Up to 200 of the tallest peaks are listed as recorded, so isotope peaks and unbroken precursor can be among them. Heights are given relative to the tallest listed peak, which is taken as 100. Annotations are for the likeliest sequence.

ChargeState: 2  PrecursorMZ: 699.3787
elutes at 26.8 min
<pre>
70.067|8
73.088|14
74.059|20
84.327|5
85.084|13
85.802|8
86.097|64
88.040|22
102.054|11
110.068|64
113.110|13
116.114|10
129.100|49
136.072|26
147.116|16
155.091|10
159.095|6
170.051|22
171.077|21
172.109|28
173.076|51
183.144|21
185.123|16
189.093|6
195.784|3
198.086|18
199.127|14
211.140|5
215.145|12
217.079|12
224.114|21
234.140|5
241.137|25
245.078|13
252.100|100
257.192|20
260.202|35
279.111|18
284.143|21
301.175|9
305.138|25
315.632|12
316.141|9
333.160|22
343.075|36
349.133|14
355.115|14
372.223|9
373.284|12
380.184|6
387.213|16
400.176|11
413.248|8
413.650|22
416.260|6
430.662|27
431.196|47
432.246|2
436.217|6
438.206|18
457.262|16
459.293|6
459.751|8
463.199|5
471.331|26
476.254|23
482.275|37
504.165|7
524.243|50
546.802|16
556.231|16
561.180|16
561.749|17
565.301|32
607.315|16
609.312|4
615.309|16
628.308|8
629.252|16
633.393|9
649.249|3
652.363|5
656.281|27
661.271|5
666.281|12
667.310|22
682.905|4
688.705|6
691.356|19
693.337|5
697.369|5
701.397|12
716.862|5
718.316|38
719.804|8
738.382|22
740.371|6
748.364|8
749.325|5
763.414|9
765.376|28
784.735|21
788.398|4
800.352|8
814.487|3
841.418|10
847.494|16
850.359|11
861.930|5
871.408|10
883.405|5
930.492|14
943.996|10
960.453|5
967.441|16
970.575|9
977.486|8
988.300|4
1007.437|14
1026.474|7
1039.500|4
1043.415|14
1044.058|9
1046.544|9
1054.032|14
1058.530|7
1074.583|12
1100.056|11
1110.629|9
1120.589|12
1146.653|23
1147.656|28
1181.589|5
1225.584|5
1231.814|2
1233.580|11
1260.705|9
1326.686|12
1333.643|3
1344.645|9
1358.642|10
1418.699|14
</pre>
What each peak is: y1 (147.116); y2 (260.202); y3 (373.284); y5 (633.393); y7 (847.494); y9 (1146.653); y10 (1260.705); b2 (252.100); b3 (438.206); b5 (666.281); b6 (765.376); y1-H2O (129.100); y9-NH3 2+ (565.301); b6-NH3 (748.364); b8-H2O (1007.437); b9-H2O (1120.589); a1 (110.068); a2 (224.114); immonium P (70.067); immonium L/I (86.097); immonium D (88.040); immonium W (159.095); y9 isotope (1147.656)
Putative IDs:
1. HNWLDVPYILK, probability 99%
Chemical formula: C68H100N16O16; Mass error: -5.3 ppm; Matched intensity: 28%; Bond coverage: 9 of 10; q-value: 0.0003; Order taken from the database: P7-Y8

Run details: Taxon: Apis mellifera. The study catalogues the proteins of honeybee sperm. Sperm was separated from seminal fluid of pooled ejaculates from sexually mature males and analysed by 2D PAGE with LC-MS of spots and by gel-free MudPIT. Recorded for this sample: material: sperm; time: adult male, 2-3 weeks after emergence; method: MudPIT, strong cation exchange then C18, Agilent QTOF. Digest: trypsin.